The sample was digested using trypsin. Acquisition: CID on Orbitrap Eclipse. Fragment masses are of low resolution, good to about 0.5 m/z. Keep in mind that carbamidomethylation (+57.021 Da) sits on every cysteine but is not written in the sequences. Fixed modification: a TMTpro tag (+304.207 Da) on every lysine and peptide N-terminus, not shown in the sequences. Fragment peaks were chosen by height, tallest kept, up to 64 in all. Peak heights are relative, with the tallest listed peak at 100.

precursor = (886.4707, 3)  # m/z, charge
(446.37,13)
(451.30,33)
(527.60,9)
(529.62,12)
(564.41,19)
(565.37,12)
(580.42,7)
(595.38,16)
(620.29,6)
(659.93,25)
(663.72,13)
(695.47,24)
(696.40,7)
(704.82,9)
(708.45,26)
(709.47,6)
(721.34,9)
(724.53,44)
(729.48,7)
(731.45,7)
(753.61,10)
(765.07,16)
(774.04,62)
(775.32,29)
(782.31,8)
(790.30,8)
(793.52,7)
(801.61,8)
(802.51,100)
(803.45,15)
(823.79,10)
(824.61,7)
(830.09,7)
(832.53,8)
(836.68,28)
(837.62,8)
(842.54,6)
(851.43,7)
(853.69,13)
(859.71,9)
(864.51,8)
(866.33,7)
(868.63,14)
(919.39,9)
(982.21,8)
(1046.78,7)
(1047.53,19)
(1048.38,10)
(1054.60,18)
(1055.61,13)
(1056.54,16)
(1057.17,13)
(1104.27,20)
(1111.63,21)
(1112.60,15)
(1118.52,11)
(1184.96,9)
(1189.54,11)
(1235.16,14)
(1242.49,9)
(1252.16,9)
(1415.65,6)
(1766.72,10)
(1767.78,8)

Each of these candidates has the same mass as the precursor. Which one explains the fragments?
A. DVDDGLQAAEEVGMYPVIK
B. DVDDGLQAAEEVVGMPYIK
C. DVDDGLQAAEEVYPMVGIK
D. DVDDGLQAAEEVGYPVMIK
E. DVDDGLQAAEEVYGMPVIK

Select D (DVDDGLQAAEEVGYPVMIK). Number of matched b and y ions: 10 for A, 8 for B, 8 for C, 12 for D and 10 for E.

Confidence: 99%
Explained peaks:
446.37,y5++
451.30,y1
564.41,y2
595.38,b9++
659.93,b10++
695.47,y3
696.40,y3 M+1
721.34,a4
724.53,b11++
731.45,b4-H2O
765.07,b12-H2O++
774.04,b12++
793.52,b13-H2O++
802.51,b13++
919.39,b6
982.21,b16++
1047.53,b7
1048.38,b7 M+1
1054.60,y6
1055.61,y6 M+1
1104.27,b18++
1111.63,y7
1112.60,y7 M+1
1118.52,b8
1189.54,b9
1766.72,b14
1767.78,b14 M+1